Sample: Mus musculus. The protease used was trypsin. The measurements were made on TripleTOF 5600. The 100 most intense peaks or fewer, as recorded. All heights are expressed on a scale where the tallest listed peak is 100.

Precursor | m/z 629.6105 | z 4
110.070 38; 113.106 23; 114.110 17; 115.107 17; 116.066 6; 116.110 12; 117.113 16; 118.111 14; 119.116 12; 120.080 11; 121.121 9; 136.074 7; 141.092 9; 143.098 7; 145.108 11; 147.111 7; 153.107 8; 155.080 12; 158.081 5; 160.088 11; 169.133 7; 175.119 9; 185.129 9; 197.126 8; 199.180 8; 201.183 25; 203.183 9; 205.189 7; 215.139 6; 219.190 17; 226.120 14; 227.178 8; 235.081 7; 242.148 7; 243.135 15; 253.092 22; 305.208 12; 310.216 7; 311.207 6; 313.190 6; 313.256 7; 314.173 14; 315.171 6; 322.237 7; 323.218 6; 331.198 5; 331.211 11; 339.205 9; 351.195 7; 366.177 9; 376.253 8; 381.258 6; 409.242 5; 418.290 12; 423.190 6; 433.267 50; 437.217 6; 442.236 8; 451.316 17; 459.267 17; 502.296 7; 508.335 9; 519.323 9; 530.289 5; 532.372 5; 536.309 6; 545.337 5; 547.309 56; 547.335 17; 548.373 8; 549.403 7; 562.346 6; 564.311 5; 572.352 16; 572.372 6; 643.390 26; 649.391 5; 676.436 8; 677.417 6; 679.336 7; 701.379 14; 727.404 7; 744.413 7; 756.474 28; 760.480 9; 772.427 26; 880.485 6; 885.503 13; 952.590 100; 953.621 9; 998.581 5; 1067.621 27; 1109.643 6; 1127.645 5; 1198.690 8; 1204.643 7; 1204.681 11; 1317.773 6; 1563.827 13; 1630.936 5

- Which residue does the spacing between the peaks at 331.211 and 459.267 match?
  Measured gap 128.056 versus residue mass 128.059: a match to glutamine (Q).

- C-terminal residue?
  That is arginine (R).

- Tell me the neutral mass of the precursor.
  Neutral mass = 4 × (m/z − 1.00728) = 2514.413 Da.

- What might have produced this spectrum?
  (+304.21)-QNPGALLEALHDPVLALQGVR (near certain, 99%)

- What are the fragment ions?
  110.070  immonium H
113.106  reporter
114.110  reporter
115.107  reporter
116.110  reporter
117.113  reporter
118.111  reporter
119.116  reporter
121.121  reporter
155.080  int(PG)
175.119  y1
185.129  int(AL)
199.180  int(LL-CO)
215.139  int(LE-CO)
226.120  int(PGA)
227.178  int(LL)
242.148  int(LQ)
243.135  int(LE)
253.092  int(HD)
313.190  int(ALQ)
314.173  int(LEA)
331.211  y3
339.205  int(PGAL)
366.177  int(LHD)
433.267  b1
437.217  int(ALHD)
442.236  y4-NH3
459.267  y4
519.323  a2
530.289  b2-NH3
547.309  b2
572.352  y5
643.390  y6
701.379  b4
756.474  y7
772.427  b5
880.485  b14(2+)
885.503  b6
952.590  y9
998.581  b7
1067.621  y10
1109.643  b8-H2O
1127.645  b8
1198.690  b9
1204.681  y11
1317.773  y12
1563.827  b12
1630.936  y15

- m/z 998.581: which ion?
  It is b7 at m/z 998.581: the first 7 residues (QNPGALL), charge 1+.

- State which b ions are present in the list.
  b1, b2, b4, b5, b6, b7, b8, b9, b12 and b14.

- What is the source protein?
  IQ motif containing GTPase activating protein 3 (Iqgap3, F8VQ29), residues 307 to 327.

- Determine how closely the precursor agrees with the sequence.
  Calculated m/z: 629.6129; error: -3.8 ppm.